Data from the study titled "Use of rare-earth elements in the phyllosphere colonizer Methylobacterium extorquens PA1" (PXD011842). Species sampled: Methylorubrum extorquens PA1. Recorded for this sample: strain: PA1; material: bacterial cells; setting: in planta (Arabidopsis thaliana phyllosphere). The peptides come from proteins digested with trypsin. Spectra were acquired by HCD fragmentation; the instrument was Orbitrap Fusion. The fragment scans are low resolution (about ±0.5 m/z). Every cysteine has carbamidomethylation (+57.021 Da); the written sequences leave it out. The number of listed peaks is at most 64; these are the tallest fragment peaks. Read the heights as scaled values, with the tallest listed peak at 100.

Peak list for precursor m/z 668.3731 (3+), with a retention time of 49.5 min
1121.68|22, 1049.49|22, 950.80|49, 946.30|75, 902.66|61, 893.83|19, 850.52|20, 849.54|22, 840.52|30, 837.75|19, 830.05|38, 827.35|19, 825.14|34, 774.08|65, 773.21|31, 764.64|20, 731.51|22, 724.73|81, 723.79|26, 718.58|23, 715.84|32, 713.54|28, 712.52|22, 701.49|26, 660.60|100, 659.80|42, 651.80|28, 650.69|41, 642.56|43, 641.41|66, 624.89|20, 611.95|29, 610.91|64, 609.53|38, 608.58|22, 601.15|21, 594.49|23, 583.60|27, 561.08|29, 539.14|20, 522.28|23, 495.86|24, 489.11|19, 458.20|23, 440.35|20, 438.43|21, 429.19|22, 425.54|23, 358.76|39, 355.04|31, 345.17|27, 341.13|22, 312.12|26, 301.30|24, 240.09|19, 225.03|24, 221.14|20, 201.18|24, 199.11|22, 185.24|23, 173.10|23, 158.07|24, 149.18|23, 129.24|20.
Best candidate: LSEQVQVVAVTHAPQVAAR
Posterior probability: 0.99
Modifications: none
Matched intensity: 20%
Backbone bonds with an ion: 10 of 18
Species: Methylorubrum extorquens
Matched peaks: 641.41 (y6), 659.80 (y13^2+), 773.21 (y15^2+), 561.08 (y11^2+), 723.79 (y14^2+), 201.18 (b2), 158.07 (y1-NH3), 458.20 (b4), 173.10 (a2), 849.54 (y8), 1049.49 (y10), 712.52 (y7), 440.35 (y13^3+ or b4-H2O), 837.75 (y16^2+)